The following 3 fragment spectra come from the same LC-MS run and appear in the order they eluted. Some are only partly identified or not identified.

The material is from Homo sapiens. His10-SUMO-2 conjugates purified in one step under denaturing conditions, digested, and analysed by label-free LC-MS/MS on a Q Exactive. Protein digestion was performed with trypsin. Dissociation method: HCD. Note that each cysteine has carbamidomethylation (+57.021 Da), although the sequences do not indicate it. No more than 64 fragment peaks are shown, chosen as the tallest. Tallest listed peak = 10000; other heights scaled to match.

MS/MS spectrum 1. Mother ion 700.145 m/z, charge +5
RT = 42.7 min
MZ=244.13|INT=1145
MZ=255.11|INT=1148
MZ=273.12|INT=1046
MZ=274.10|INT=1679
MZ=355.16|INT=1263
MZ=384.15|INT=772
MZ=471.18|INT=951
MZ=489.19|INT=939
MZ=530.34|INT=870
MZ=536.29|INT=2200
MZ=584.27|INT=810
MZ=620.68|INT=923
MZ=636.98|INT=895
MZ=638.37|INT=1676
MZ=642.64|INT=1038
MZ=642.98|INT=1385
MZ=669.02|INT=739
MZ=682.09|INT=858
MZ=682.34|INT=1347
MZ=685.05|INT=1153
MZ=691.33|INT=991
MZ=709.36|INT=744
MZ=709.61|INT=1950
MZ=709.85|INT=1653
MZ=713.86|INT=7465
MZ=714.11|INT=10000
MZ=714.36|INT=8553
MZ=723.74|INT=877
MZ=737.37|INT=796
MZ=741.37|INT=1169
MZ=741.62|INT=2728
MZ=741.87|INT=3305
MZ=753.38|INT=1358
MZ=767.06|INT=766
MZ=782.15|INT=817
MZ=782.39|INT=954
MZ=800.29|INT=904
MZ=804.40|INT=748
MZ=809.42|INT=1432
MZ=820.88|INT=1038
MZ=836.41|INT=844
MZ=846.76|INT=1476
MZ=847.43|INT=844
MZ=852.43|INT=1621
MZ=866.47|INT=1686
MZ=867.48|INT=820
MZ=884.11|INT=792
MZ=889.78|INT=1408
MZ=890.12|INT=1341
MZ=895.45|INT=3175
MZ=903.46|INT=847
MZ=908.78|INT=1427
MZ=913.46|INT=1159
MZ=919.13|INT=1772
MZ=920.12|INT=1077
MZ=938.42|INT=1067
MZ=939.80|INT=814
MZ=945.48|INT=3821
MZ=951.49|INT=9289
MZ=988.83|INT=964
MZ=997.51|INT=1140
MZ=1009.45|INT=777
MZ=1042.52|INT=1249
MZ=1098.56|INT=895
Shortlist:
1. [+43.0058]-LSEGSQPAEEEEDQETPSRNLRVRADRNLK 0.90
Theoretical neutral mass: 3495.6938 Da
Protein's organism: Homo sapiens
Fragment matches:
244.13,b2+
355.16,b3-H2O+
530.34,y4+
685.05,y17+++
809.42,y20+++
852.43,y21+++
895.45,y22+++
919.13,y23+++
951.49,y24+++

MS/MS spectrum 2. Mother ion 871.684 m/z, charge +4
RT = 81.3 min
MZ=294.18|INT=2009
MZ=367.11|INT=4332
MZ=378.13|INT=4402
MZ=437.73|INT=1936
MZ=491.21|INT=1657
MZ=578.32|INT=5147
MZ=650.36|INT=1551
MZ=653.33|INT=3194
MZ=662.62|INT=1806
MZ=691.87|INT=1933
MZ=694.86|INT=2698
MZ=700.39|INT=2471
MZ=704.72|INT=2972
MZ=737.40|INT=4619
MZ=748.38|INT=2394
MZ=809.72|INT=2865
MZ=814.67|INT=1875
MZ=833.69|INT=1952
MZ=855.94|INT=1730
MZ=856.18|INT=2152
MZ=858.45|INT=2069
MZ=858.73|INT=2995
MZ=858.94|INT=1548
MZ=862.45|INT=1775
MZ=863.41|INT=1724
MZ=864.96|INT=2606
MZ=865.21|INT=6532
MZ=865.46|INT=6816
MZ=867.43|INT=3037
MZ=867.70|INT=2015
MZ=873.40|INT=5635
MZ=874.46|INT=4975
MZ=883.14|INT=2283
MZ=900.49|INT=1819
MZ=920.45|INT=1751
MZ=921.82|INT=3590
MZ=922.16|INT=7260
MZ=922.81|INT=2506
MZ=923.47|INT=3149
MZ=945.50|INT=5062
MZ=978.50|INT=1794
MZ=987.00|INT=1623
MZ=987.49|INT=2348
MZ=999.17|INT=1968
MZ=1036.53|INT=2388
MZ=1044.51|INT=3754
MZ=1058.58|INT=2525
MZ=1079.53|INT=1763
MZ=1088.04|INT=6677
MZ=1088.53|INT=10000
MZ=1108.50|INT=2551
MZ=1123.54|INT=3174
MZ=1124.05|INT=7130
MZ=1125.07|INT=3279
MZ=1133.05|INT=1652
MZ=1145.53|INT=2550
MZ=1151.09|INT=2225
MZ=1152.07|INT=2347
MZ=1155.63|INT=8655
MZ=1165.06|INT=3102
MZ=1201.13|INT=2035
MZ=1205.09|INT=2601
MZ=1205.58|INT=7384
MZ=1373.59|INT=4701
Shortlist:
1. DDFLDDPGLRNDTRNM[+15.9949]PVQLPLAHSGWLFK 0.90
Theoretical neutral mass: 3482.7041 Da
Protein's organism: Homo sapiens
Fragment matches:
294.18,y2+
378.13,b3+
437.73,y7++
491.21,b4+
578.32,y10++
650.36,y5+
653.33,int PGLRND
737.40,y6+
867.43,parent-NH3++++
874.46,y7+
921.82,y24+++
922.16,y24+++ iso1
945.50,y8+
1058.58,y9+
1108.50,b19++
1155.63,y10+
1165.06,b20++
1373.59,b12+

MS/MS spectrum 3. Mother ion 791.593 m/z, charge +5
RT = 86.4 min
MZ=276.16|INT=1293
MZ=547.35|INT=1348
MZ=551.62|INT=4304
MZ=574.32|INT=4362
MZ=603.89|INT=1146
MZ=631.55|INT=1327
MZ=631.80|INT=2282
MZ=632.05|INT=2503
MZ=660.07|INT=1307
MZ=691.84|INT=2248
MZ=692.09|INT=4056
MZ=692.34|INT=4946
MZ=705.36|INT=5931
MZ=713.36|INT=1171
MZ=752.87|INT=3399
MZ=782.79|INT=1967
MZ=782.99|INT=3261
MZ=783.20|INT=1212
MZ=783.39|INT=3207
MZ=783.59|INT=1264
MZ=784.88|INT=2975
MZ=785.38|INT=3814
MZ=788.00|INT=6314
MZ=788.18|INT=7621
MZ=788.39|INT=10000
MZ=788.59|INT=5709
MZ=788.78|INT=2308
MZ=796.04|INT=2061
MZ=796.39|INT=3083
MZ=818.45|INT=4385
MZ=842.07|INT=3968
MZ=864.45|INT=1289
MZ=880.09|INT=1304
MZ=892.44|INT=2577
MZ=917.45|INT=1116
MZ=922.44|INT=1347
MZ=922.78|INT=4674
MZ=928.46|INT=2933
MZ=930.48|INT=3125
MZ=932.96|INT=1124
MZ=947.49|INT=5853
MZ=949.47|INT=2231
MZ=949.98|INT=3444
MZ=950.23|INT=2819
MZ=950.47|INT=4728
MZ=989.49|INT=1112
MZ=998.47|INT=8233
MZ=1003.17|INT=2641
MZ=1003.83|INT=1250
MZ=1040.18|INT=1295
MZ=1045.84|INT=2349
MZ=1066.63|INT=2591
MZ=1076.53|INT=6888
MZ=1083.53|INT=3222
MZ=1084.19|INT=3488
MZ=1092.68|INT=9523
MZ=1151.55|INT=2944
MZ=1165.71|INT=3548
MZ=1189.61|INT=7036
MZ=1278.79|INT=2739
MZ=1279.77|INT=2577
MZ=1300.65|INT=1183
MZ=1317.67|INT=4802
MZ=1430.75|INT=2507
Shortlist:
1. [+43.0058]-NAQLLEEVRRREDSMADNSQHLQIEELMNALEK picked at isotope +1 0.35
2. [+43.0058]-NAQLLEEVRRREDSMADNSQ[+0.9840]HLQIEELMNALEK 0.30
3. [+43.0058]-NAQLLEEVRRREDSMADN[+0.9840]SQHLQIEELMNALEK 0.25
Protein's organism: Homo sapiens
Fragment matches, assuming the first:
276.16,y2+
551.62,b13+++
574.32,y5+
705.36,y6+
796.04,b20+++
818.45,y7+
947.49,y8+
1045.84,b26+++
1076.53,y9+
1083.53,b27+++
1189.61,y10+
1300.65,y11-NH3+
1317.67,y11+
1430.75,y12+